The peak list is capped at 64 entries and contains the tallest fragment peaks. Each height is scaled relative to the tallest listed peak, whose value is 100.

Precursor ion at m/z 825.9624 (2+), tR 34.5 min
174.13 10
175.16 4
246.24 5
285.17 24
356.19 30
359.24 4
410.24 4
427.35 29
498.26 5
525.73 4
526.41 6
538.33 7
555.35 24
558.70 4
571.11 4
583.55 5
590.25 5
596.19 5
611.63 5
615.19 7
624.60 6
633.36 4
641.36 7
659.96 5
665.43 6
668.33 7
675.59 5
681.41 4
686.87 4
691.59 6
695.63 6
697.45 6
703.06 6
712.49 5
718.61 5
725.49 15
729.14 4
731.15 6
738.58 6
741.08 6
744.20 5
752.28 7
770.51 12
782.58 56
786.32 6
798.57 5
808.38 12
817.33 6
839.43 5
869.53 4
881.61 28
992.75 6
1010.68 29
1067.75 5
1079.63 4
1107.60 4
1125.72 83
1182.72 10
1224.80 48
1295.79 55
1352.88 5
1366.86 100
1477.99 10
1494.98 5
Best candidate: [+57.0215]-VQAAVDEVGGLPVIAR, probability 70%
Measured neutral mass: 1649.910 Da
Matched peaks: 1366.86 y14; 1125.72 y11; 782.58 y8; 1295.79 y13; 1224.80 y12; 356.19 b3; 1010.68 y10; 427.35 b4; 881.61 y9; 555.35 y5; 285.17 b2; 725.49 y7; 770.51 b7; 1477.99 y15-NH3; 641.36 b6; 538.33 y5-NH3; 526.41 b5; 992.75 y10-H2O; 246.24 y2; 1494.98 y15; 175.16 y1; 359.24 y3; 1107.60 y11-H2O; 1079.63 b11-NH3; 410.24 b4-NH3; 869.53 b8

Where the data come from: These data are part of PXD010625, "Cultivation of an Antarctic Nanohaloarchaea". The study cultivates the Antarctic nanohaloarchaeon Candidatus Nanohaloarchaeum antarcticus and shows it depends on the haloarchaeal host Halorubrum lacusprofundi. Proteomics of an enrichment co-culture rich in the nanohaloarchaeon assessed its metabolic pathways and the very large SPEARE protein. Protein from one culture was separated by gel electrophoresis into molecular-weight slices, and each slice was analysed. Digestion protease: trypsin. Which instrument? Orbitrap Fusion Lumos. Low-resolution MS/MS; allow 0.5 m/z on fragment masses.